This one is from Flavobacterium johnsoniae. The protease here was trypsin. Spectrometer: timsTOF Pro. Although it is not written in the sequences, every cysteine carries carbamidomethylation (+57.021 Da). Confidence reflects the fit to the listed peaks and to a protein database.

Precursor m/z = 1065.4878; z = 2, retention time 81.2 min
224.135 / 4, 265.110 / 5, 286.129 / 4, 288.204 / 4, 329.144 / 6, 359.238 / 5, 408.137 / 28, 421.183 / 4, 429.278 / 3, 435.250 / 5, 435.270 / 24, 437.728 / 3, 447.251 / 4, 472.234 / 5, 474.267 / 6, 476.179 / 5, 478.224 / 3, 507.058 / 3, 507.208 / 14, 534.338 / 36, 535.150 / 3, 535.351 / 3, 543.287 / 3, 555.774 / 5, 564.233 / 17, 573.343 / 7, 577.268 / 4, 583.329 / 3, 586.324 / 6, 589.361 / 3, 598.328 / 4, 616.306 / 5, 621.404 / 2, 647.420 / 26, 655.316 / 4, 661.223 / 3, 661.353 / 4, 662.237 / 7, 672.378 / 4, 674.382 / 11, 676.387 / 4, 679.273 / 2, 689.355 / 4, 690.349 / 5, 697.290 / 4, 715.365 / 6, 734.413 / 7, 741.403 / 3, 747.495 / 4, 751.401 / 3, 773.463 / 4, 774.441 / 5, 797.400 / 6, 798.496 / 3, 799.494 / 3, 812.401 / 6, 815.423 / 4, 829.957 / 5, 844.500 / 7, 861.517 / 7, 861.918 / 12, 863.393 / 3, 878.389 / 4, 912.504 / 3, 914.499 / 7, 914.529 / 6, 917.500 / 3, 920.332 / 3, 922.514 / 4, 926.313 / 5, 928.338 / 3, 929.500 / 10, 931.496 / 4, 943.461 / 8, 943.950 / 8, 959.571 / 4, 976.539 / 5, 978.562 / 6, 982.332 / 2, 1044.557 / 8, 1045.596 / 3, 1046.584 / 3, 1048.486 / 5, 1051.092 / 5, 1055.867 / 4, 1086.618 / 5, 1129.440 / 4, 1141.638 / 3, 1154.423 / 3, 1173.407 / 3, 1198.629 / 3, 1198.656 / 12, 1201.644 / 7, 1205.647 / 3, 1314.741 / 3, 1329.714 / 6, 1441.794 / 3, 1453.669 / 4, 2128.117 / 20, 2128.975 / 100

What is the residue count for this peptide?
It contains 18 residues.

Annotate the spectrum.
288.204 = y2 +LR, 435.270 = y3 +F, 534.338 = y4 +V, 647.420 = y5 +I, 861.517 = y7 +DV, 976.539 = y8 +D, 861.918 = y15^2, 943.461 = y16^2 +Y, 408.137 = b3 +DEY, 507.208 = b4 +V, 564.233 = b5 +G, 926.313 = b8 +DCS, 1154.423 = b10 +DI, 844.500 = y7-NH3, 476.179 = int(CSDI)

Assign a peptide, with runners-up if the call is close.
DEYVGDCSDIDDVIVFLR
Confidence: 99%

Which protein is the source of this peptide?
Topoisomerase-4 subunit A (SAMN05444388_105220, A0A1M5P390), residues 549 to 566.

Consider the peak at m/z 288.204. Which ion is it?
The ion y2 accounts for m/z 288.204: the last 2 residues (LR), charge 1+.

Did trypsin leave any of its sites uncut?
No.

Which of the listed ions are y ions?
y2, y3, y4, y5, y7, y8, y15 and y16.